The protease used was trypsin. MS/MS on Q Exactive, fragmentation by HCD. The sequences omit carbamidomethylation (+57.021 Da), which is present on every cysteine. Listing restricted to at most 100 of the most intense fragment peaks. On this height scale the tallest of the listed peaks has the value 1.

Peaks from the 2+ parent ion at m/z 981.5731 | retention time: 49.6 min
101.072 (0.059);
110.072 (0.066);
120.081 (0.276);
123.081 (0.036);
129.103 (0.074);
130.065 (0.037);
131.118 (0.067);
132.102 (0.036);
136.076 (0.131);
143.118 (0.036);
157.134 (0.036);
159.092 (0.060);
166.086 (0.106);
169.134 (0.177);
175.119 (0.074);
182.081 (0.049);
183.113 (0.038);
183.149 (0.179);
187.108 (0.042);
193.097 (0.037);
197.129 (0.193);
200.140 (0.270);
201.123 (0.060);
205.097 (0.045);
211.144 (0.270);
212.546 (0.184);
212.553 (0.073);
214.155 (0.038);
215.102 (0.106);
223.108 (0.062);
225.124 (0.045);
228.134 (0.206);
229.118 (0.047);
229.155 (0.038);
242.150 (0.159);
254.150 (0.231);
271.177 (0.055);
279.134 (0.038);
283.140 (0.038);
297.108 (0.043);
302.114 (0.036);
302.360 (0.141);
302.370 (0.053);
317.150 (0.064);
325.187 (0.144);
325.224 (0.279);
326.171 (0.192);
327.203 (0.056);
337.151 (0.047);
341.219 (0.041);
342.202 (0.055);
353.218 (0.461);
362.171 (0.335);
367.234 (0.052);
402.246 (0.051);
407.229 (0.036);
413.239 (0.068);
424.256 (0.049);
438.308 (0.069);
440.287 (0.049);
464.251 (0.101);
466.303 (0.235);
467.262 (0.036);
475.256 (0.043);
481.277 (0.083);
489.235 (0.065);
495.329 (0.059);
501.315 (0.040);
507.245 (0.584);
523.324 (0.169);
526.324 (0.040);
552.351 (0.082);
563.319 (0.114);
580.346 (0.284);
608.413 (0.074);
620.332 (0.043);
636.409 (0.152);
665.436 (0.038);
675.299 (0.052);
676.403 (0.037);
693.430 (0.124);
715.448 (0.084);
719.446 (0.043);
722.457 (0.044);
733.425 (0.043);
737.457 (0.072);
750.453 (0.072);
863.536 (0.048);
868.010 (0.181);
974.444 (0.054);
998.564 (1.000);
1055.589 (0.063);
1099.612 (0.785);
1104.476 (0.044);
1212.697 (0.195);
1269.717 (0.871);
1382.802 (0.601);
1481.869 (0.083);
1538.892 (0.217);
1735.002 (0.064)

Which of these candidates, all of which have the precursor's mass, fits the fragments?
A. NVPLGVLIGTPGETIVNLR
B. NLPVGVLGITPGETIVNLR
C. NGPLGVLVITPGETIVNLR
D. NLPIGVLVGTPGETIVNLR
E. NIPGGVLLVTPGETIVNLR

B
The b and y ion matches total 15 for A, 21 for B, 9 for C, 11 for D and 11 for E.

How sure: secure
Peak labels: internal-PV-CO 169.134; y(1) 175.119; internal-LP-CO 183.149; internal-PV 197.129; a(2) 200.140; internal-LP 211.144; b(2) 228.134; internal-PVG 254.150; y(2)-NH3 271.177; b(3) 325.187; internal-IVN 327.203; internal-PVGV 353.218; internal-LPVG 367.234; y(3) 402.246; b(4)-NH3 407.229; b(4) 424.256; internal-IVNL 440.287; b(5)-NH3 464.251; internal-PVGVL 466.303; b(5) 481.277; y(4) 501.315; internal-PVGVLG 523.324; a(6) 552.351; b(6)-NH3 563.319; b(6) 580.346; a(7) 665.436; b(7)-NH3 676.403; b(7) 693.430; y(6) 715.448; a(8) 722.457; b(8)-NH3 733.425; b(8) 750.453; b(9) 863.536; y(17)²⁺ 868.010; y(9) 998.564; y(10) 1099.612; y(11) 1212.697; y(12) 1269.717; y(13) 1382.802; y(14) 1481.869; y(15) 1538.892; y(17) 1735.002